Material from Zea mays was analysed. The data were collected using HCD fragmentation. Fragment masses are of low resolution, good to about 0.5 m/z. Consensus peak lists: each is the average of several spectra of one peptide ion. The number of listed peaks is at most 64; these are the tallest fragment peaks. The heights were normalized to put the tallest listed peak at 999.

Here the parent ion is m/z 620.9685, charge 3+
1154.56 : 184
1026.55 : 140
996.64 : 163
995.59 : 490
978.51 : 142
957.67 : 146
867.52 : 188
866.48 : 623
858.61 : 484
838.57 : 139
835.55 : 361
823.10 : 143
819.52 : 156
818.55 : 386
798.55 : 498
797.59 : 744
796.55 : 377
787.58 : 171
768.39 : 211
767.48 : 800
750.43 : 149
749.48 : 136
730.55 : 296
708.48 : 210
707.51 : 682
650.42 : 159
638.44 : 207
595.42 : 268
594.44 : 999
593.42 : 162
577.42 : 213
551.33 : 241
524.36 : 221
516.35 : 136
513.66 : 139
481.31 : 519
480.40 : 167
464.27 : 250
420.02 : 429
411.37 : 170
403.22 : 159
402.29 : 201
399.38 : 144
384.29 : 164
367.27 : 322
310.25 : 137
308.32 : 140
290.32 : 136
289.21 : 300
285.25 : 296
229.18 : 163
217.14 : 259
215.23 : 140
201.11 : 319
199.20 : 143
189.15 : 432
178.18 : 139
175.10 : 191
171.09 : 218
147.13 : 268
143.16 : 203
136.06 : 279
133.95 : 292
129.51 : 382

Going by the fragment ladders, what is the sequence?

The 3+ precursor ion, m/z 620.9685, has neutral mass 1859.884 Da.

y ladder, read from the C-terminal end, beginning with water plus a proton (19.018):
y1 147.13: +128.11 = K/Q
y2 310.25: +163.12 = Y
y3 367.27: +57.02 = G
y4 481.31: +114.04 = N
y5 594.44: +113.13 = L/I
y6 707.51: +113.07 = L/I
y7 835.55: +128.04 = K/Q
y 995.59: +160.04 = a gap that fits C + G (order open)
How far from the last y ion to MH+? 865.30 = a stretch that the mass alone does not identify

The b-ion series, read from the N-terminus, with a start of 1.007 (one proton):
b2 217.14: +216.13 = a gap that fits C + L/I, or D + T, or E + S (order open)
b 524.36: +307.22 = a stretch that the mass alone does not identify
b 638.44: +114.08 = N
b 767.48: +129.04 = E
b 866.48: +99.00 = V
b 1026.55: +160.07 = a gap that fits C + G (order open)
b 1154.56: +128.01 = K/Q

Putting the steps together: [216.13 Da][307.22 Da]NEV[160.07 Da](K/Q)LLNGY(K/Q). This is not a full sequence. Mass does not tell L from I, so L stands for either.

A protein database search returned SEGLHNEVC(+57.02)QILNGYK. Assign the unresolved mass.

Gap 216.13 -> SE (216.075)
Gap 307.22 -> GLH (307.164)
Gap 160.07 -> C(+57.02) (160.031)
Total: 1859.884 Da calculated, 1859.884 Da from the precursor.

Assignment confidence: 0.99
Fragment ions:
136.06 → imm. Y
147.13 → y1
189.15 → a2
217.14 → b2
310.25 → y2
367.27 → y3
384.29 → b7++
464.27 → y4-NH3
481.31 → y4
513.66 → b9++
524.36 → b5
577.42 → y5-NH3
594.44 → y5
595.42 → y5 isotope
638.44 → b6
707.51 → y6
708.48 → y6 isotope
749.48 → b7-H2O
767.48 → b7
768.39 → b7 isotope
818.55 → y7-NH3
819.52 → y7-NH3 isotope
823.10 → y14++
835.55 → y7
866.48 → b8
867.52 → b8 isotope
978.51 → y8-NH3
995.59 → y8
996.64 → y8 isotope
1026.55 → b9
1154.56 → b10